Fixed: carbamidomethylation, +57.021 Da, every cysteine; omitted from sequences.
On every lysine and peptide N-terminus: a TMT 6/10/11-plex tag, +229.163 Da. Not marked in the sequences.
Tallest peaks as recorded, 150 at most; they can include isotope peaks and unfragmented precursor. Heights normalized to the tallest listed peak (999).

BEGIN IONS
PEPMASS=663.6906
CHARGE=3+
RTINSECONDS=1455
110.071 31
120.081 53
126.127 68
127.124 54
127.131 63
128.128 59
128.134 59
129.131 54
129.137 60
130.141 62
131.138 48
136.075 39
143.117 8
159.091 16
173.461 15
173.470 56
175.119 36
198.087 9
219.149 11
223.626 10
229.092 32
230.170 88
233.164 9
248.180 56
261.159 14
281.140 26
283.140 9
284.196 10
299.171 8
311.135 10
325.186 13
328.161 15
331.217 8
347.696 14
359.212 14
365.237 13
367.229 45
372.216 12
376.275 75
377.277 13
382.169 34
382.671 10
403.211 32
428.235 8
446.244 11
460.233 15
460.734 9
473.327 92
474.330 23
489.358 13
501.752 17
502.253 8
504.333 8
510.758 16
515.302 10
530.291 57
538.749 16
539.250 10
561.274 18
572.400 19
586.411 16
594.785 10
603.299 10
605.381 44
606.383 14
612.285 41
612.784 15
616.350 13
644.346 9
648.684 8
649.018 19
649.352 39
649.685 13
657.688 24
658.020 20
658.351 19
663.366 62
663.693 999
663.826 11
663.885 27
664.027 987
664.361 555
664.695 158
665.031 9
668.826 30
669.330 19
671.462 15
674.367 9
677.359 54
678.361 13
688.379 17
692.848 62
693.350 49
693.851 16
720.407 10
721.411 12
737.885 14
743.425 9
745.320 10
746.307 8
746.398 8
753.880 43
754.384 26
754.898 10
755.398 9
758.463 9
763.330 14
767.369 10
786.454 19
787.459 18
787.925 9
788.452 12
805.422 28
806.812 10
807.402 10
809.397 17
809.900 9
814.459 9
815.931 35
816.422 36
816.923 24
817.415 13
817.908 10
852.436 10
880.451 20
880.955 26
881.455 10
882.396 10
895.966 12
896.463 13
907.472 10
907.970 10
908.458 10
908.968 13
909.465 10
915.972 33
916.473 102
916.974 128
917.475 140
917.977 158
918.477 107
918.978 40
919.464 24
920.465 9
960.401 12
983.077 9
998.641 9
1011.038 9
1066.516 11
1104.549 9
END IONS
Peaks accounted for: y(1) +K = 376.275 | y(2) +Q = 504.333 | y(3) +T = 605.381 | y(8) = 1104.549 | y(12) 2+ = 737.885 | y(14) 2+ +GV = 815.931 | b(1) +E = 359.212 | b(3) +GV = 515.302 | b(4) +T = 616.350 | b(6) +LG = 786.454 | a(1) = 331.217 | a(6) = 758.463 | precursor-H2O 3+ = 657.688 | precursor 3+ = 663.693 | F immonium = 120.081 | tag ion = 230.170 | reporter ion = 126.127 | reporter ion = 127.124 | reporter ion = 127.131 | reporter ion = 128.128 | reporter ion = 128.134 | reporter ion = 129.131 | reporter ion = 129.137 | reporter ion = 130.141 | reporter ion = 131.138 | y(1) isotope = 377.277 | y(3) isotope = 606.383 | precursor-H2O 3+ isotope = 658.020 | precursor-H2O 3+ 2nd isotope = 658.351 | precursor 3+ isotope = 664.027 | precursor 3+ 2nd isotope = 664.361 | precursor 3+ 3rd isotope = 664.695 | b(6) isotope = 787.459
Sequences that fit:
* EGVTLGVGASFDTQK with a sodium ion in place of a proton (+21.982 Da); the site is not settled (40%)
Measured neutral mass: 1988.050 Da

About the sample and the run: Species sampled: Thermochaetoides thermophila. The sample: strain: CGMCC 3.17990; material: mycelium; medium: CCM medium; time: 3 days growth; temperature: 30, 50 and 55 °C mixed in one TMT set; fraction: 1. The protease here was trypsin. Instrument used: Q Exactive Plus. Fragmentation used: HCD.